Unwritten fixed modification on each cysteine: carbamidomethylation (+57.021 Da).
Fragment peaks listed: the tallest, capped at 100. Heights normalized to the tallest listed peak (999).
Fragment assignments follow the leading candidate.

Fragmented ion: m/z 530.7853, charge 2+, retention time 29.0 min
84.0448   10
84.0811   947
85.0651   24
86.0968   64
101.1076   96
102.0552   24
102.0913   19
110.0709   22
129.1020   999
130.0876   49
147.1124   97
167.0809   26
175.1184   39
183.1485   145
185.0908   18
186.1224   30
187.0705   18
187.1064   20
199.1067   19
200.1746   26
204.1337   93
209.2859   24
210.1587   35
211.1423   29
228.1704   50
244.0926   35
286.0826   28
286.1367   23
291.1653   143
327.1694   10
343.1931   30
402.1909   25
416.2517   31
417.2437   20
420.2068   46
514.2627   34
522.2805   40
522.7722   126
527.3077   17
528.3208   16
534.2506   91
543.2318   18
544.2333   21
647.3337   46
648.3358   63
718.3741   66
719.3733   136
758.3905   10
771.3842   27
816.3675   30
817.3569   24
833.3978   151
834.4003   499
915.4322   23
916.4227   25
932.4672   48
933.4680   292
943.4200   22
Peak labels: 147.1124 [y1 +K], 204.1337 [y2 +G], 291.1653 [y3 +S], 420.2068 [y4 +E], 534.2506 [y5 +N], 647.3337 [y6 +L], 718.3741 [y7 +A], 833.3978 [y8 +D], 932.4672 [y9 +V], 228.1704 [b2 +KV], 343.1931 [b3 +D], 129.1020 [y1-H2O], 130.0876 [y1-NH3], 186.1224 [y2-H2O], 187.1064 [y2-NH3], 816.3675 [y8-NH3], 915.4322 [y9-NH3], 210.1587 [b2-H2O], 211.1423 [b2-NH3], 101.1076 [a1], 200.1746 [a2], 286.1367 [VDA internal], 84.0448 [E-H2O immonium], 84.0811 [K-NH3 immonium], 86.0968 [L/I immonium], 102.0552 [E immonium]
Assignment: KVDALNESGK
Conf.: high
Alternative assignments: -
Molecular formula: C44H77N13O17 | Matched intensity: 64% | Bonds covered: 9 of 9 | Stretches of unproven order: none

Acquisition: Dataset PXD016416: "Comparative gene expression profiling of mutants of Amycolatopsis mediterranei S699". Sample organism: Amycolatopsis mediterranei S699. Cells lysed in SDS/DTT buffer with heat-freeze cycles and bead beating, acetone/TCA precipitation, trypsin digestion (in-solution or in-gel), nanoLC C18 reversed-phase with data-dependent MS/MS on an Orbitrap. Conditions of this sample: material: cells. Digestion protease: trypsin. Data were collected on Q Exactive.